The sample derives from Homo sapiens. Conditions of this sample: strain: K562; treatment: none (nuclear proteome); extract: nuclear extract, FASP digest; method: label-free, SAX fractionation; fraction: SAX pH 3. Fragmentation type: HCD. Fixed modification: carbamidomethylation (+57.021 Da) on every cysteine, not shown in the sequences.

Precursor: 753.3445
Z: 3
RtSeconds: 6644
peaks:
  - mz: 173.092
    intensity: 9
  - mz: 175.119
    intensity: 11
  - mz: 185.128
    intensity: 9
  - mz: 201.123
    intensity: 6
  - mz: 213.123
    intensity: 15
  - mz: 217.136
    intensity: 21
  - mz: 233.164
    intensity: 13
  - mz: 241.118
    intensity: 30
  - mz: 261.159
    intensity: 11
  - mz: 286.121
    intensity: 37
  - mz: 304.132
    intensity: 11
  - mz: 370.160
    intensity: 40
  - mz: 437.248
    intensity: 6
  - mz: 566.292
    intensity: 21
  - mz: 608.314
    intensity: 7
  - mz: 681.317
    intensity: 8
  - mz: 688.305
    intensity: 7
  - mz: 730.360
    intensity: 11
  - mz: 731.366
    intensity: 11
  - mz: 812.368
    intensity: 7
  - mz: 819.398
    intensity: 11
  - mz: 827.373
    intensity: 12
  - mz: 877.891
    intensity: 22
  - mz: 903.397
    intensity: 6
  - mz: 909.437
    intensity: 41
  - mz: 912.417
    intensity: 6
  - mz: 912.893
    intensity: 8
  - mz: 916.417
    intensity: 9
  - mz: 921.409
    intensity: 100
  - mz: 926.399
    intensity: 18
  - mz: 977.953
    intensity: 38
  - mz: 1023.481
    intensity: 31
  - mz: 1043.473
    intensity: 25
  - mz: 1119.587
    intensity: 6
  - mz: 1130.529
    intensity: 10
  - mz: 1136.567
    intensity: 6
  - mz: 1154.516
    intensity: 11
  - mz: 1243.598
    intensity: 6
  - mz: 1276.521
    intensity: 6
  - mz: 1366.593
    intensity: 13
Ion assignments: {"173.092": "b2", "175.119": "y1", "201.123": "IS internal", "286.121": "b3-H2O", "304.132": "b3", "437.248": "y3", "566.292": "y4", "681.317": "y5", "827.373": "y13++", "877.891": "y14++", "912.893": "y15-NH3++", "921.409": "y15++", "926.399": "y7", "977.953": "y16++", "1043.473": "y17++", "1154.516": "y9", "1366.593": "y11"}
ID: ATMISTMRPDIDNMDEYVR
Est. probability: 99%
Formula: C93H152N26O33S3
Calculated mass: 2257.0177 Da
Precursor error: -2.7 ppm
Intensity explained: 53%
Cleavages seen: 12 of 18
Protein match: Splicing factor 3B subunit 1 (SF3B1, O75533)
Position in protein: 607-625
Measured neutral mass: 2257.012 Da